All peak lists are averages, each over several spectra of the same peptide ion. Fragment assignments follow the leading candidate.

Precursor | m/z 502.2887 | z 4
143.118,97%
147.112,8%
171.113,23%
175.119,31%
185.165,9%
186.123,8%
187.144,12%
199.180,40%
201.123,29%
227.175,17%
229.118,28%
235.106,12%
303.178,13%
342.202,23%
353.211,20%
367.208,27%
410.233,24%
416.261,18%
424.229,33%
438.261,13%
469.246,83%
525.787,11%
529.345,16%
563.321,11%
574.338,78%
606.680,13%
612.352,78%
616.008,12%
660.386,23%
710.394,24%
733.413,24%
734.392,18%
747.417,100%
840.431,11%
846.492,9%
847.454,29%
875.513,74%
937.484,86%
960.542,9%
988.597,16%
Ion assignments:
143.118: a2
171.113: b2
175.119: y1
199.180: internal LL-CO
201.123: internal LN(+0.98)-CO
227.175: internal LL
229.118: internal LN(+0.98)
303.178: y2
416.261: y3
438.261: y7++
529.345: y4
574.338: y15+++
660.386: y5
747.417: y6
875.513: y7
988.597: y8
Best candidate: GLN(+0.98)PTRAIGHIKSMLLQR
Confidence in the match: 99%
Also possible: n/a
Mods: deamidation on N3
Molecular formula: C87H152N28O24S
Calculated mass: 2005.1255 Da
Matched intensity: 51%
Backbone bonds with an ion: 10 of 17
Species: Escherichia coli

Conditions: Sample: Escherichia coli. Peptides were fragmented with HCD.